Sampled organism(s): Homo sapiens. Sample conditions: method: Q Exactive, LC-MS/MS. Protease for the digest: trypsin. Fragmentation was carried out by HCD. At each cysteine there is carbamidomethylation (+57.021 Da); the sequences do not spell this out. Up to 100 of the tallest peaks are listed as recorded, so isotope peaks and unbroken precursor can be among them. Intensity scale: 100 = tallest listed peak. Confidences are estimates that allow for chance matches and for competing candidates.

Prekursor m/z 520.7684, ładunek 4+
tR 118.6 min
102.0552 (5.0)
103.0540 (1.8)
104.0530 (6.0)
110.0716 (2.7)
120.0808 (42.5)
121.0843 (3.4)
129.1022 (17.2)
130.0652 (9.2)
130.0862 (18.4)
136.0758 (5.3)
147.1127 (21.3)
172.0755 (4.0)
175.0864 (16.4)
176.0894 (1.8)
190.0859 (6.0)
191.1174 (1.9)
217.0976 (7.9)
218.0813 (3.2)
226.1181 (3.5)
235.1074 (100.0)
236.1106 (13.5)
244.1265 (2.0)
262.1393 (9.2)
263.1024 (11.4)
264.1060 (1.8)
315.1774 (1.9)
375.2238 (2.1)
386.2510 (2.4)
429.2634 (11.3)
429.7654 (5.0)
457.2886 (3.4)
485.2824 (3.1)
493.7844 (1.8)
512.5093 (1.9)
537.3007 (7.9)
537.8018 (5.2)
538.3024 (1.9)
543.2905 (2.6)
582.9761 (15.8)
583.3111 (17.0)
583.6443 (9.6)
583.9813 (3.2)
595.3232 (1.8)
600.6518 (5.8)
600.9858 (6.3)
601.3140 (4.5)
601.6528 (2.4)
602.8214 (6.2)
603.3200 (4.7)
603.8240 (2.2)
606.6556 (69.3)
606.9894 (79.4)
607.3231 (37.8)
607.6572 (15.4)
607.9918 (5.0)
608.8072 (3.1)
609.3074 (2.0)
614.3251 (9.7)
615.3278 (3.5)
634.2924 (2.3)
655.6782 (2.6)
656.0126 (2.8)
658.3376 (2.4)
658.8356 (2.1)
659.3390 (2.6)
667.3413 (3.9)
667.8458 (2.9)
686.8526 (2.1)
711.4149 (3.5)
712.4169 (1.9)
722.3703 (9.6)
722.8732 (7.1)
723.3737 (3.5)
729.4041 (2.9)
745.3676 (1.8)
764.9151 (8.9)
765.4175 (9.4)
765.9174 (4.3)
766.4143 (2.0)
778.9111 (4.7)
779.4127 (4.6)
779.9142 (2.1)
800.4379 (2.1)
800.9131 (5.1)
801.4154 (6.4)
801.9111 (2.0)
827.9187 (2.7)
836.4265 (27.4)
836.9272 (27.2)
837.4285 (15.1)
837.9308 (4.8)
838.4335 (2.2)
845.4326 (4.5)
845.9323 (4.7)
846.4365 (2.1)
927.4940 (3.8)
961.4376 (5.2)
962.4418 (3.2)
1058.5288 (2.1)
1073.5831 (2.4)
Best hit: DFASRGIEMSEVRLNLDK
ID confidence: 0.99
Close rivals: nothing close
Molecular formula: C88H146N26O30S; Backbone bonds with an ion: 12 of 17; Species: Homo sapiens
Explained peaks: 147.1127 is y1, 262.1393 is y2, 375.2238 is y3, 429.2634 is y7^2, 493.7844 is y8^2, 537.3007 is y9^2, 602.8214 is y10^2, 667.3413 is y11^2, 582.9761 is y15^3, 606.6556 is y16^3, 655.6782 is y17^3, 263.1024 is b2, 634.2924 is b6, 129.1022 is y1-H2O, 130.0862 is y1-NH3, 244.1265 is y2-H2O, 658.3376 is y11-H2O^2, 235.1074 is a2, 315.1774 is internal-ASR, 102.0552 is E immonium, 104.0530 is M immonium, 120.0808 is F immonium, 121.0843 is F immonium iso1, 236.1106 is a2 iso1, 264.1060 is b2 iso1, 429.7654 is y7^2 iso1, 537.8018 is y9^2 iso1, 538.3024 is y9^2 iso2, 583.3111 is y15^3 iso1, 583.6443 is y15^3 iso2, 583.9813 is y15^3 iso3, 603.3200 is y10^2 iso1, 603.8240 is y10^2 iso2, 606.9894 is y16^3 iso1, 607.3231 is y16^3 iso2, 607.6572 is y16^3 iso3, 656.0126 is y17^3 iso1, 658.8356 is y11-H2O^2 iso1, 659.3390 is y11-H2O^2 iso2, 667.8458 is y11^2 iso1